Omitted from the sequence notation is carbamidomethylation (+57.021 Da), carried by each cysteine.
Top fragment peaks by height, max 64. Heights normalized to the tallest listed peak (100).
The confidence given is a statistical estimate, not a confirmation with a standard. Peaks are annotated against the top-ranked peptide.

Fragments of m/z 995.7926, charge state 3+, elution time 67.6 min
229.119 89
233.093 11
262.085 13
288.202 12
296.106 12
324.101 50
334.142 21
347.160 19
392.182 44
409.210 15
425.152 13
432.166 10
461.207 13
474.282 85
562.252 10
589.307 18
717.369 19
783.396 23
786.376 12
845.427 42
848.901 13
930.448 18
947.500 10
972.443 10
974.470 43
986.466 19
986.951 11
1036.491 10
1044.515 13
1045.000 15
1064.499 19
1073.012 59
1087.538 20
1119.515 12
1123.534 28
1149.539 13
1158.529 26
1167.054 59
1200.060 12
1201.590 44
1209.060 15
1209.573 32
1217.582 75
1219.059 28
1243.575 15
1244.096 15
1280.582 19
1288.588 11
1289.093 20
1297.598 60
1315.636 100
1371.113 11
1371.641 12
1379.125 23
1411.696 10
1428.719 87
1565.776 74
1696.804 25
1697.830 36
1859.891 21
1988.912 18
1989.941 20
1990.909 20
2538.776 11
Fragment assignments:
y2 288.202
y3 474.282
y4 589.307
y5 717.369
y6 845.427
y7 974.470
y8 1087.538
y9 1201.590
y10 1315.636
y11 1428.719
y12 1565.776
y12(2+) 783.396
y13 1696.804
y13(2+) 848.901
y14 1859.891
y14(2+) 930.448
y15 1988.912
y16(2+) 1044.515
y17(2+) 1073.012
y18(2+) 1123.534
y19(2+) 1167.054
y20(2+) 1217.582
y21(2+) 1297.598
y22(2+) 1379.125
b2 229.119
b3 392.182
y11-17 1411.696
y15-17(2+) 986.466
y17-17(2+) 1064.499
y19-17(2+) 1158.529
y20-17(2+) 1209.060
y21-18(2+) 1288.588
y21-17(2+) 1289.093
CT internal 262.085
YC-28 internal 296.106
YC internal 324.101
YCT internal 425.152
Rank 1: DIYCTSTGVEYMHLNNLEQQDWIR
Conf.: high
Modifications: only the fixed ones; Formula: C129H193N35O43S2; Intensity explained: 76%; Measured neutral mass: 2984.356 Da

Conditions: Digestion of the proteins employed trypsin. How were the ions fragmented? By HCD.